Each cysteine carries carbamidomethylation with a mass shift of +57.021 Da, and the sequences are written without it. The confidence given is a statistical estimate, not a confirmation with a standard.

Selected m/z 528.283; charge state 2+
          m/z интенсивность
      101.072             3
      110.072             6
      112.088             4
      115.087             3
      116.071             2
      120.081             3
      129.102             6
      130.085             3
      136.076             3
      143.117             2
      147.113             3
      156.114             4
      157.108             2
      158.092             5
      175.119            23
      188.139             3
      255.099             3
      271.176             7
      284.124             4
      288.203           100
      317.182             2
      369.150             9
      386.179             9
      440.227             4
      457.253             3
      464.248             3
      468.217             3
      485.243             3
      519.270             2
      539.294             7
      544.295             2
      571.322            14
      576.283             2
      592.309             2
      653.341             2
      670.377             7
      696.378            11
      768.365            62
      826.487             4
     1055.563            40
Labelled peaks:
| m/z | ion |
|---|---|
| 112.088 | Imm-R-NH3 |
| 157.108 | y1-H2O |
| 158.092 | y1-NH3 |
| 175.119 | y1 |
| 271.176 | y2-NH3 |
| 284.124 | internal PAD |
| 288.203 | y2 |
| 369.150 | b4-NH3 |
| 386.179 | b4 |
| 457.253 | a5 |
| 468.217 | b5-NH3 |
| 485.243 | b5 |
| 571.322 | y5 |
| 653.341 | b7 |
| 768.365 | b8 |
| 826.487 | y7 |
| 1055.563 | p |
Candidates, best first:
- GGDRVPADLR (strong)
- GGDRVPADIR (very weak)
The I/L forms fit the peaks equally well.
PTMs: none | Explained intensity: 77% | Observed mass: 1054.551 Da | Order not fixed by the main ion series: G1-D3, P6-A7

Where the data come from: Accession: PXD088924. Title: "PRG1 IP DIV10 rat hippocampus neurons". Sample organism: Rattus norvegicus. Sample conditions: material: primary hippocampal neurons, immunoprecipitate; time: 10 days in vitro. Digestion enzyme: trypsin. The mass spectrometer was Q Exactive HF-X. The software merged each recognised isotope cluster into one peak at charge 1.